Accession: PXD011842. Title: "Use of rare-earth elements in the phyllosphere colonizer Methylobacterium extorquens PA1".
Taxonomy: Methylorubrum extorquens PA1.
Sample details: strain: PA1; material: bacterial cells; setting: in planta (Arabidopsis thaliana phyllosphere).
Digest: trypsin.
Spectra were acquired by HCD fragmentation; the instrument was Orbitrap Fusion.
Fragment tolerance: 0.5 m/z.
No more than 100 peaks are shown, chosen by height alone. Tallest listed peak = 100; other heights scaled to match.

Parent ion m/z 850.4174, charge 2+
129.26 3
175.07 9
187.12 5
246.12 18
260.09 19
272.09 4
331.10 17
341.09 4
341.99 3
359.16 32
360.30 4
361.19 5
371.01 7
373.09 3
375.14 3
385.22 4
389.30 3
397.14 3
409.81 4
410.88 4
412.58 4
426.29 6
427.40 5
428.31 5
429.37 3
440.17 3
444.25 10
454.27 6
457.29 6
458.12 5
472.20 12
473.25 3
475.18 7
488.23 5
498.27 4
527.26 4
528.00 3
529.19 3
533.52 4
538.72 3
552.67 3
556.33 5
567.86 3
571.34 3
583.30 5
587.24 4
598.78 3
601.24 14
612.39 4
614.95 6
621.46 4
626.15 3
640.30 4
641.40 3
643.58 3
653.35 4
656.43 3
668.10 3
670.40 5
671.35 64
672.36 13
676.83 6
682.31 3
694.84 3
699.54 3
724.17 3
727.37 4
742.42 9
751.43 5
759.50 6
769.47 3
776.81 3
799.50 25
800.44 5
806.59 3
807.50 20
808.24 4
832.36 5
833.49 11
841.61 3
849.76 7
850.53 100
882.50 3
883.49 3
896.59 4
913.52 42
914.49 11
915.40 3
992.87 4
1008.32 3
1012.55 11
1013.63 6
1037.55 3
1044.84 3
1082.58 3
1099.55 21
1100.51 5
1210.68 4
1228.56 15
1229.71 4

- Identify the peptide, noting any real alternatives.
  SGDVIESVNGAPVNDAR (almost certain, 99%)

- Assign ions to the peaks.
  671.35: y6
913.52: y9
359.16: b4
799.50: y8
1099.55: y11
260.09: b3
246.12: y2
331.10: a4
1228.56: y12
601.24: b6
672.36: y6 13C
472.20: b5
914.49: y9 13C
1012.55: y10
444.25: a5
742.42: y7
175.07: y1
475.18: y4
454.27: b5-H2O
1013.63: y10 13C
614.95: y12^2+
800.44: y8 13C
556.33: y5-H2O
583.30: b6-H2O
1100.51: y11 13C
361.19: y3
670.40: b7-H2O
341.09: b4-H2O
653.35: y6-H2O
1229.71: y12 13C
360.30: b4 13C
1210.68: y12-H2O
473.25: b5 13C
1082.58: y11-NH3

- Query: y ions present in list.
  y1, y2, y3, y4, y6, y7, y8, y9, y10, y11 and y12.

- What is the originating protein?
  Probable periplasmic serine endoprotease DegP-like (degP, A0A1P8QMN7), residues 341 to 357 (other genes whose proteins hold it: 1).

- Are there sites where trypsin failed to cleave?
  There are none.

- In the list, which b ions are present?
  b3, b4, b5 and b6.